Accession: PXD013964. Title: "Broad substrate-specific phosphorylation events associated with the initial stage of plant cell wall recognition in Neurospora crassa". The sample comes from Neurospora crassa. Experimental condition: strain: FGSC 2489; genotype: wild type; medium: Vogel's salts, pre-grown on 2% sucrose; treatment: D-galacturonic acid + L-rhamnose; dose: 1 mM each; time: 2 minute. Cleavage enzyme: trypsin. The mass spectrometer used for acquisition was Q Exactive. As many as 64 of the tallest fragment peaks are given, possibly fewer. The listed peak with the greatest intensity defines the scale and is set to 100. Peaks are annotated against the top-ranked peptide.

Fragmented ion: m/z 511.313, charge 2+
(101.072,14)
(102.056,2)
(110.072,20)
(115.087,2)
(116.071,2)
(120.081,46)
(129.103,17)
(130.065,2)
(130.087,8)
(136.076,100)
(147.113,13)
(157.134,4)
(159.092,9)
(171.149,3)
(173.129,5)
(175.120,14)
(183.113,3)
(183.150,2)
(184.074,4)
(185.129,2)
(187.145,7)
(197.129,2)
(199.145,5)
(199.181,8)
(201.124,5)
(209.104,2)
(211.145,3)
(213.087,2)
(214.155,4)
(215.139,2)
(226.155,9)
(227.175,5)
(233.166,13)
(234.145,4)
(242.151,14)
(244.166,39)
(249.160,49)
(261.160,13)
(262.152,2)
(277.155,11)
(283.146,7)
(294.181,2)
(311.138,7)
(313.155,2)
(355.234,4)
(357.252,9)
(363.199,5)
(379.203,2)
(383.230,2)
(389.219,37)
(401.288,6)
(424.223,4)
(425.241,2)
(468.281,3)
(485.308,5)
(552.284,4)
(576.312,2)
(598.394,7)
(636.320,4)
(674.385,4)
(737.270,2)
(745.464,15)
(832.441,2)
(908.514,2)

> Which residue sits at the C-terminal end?
K = lysine.

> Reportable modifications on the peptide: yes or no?
No modifications to list.

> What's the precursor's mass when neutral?
With 1.00728 as the proton mass, (m/z − 1.00728) × 2 = 1020.611 Da.

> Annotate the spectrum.
Q immonium at 101.072; F immonium at 120.081; y(1)-H2O+ at 129.103; y(1)-NH3+ at 130.087; Y immonium at 136.076; y(1)+ at 147.113; int(LP-CO) at 183.150; int(LP) at 211.145; int(IQ-CO) at 214.155; y(2)-H2O+ at 226.155; int(FI-CO) at 233.166; int(IQ) at 242.151; y(2)+ at 244.166; a(2)+ at 249.160; int(FI) at 261.160; b(2)+ at 277.155; int(YF-CO) at 283.146; int(YF) at 311.138; int(IQL) at 355.234; y(3)+ at 357.252; int(FIQ) at 389.219; b(3)+ at 424.223; y(4)-NH3+ at 468.281; y(4)+ at 485.308; int(YFIQ) at 552.284; y(5)+ at 598.394; y(6)+ at 745.464

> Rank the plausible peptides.
  LYFIQLPK (0.90)

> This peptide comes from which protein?
Cleavage and polyadenylation specificity factor subunit 5 (NCU09014, Q7S0R9), residues 171 to 178.

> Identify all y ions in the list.
y1, y2, y3, y4, y5 and y6.